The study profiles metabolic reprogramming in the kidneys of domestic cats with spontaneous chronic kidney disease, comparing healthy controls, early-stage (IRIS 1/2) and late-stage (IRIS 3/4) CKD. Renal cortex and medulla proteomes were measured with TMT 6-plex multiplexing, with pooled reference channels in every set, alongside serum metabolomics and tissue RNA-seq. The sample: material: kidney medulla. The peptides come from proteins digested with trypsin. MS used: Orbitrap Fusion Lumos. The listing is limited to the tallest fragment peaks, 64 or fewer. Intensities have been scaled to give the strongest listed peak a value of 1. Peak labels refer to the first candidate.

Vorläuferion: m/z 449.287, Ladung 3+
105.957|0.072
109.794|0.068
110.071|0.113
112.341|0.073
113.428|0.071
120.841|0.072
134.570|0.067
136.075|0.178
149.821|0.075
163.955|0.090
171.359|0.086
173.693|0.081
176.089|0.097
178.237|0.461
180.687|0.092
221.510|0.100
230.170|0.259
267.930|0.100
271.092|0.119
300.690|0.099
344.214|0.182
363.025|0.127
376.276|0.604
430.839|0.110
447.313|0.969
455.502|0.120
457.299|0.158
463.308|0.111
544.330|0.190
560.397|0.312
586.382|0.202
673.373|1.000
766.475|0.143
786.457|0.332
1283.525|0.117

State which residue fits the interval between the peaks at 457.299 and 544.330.
Gap: 87.031 | Match: serine (S) | Residue mass: 87.032

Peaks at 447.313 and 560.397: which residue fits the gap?
The two peaks differ by 113.084; this matches leucine or isoleucine (L/I), residue mass 113.084.

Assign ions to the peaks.
376.28 y1 +K[TMT6plex]
447.31 y2 +A
560.40 y3 +I
344.21 b1 +[TMT6plex]-N
457.30 b2 +I
544.33 b3 +S
673.37 b4 +E
786.46 b5 +I
230.17 intact tag

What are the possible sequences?
[TMT6plex]-NISEIIAK[TMT6plex] (99%)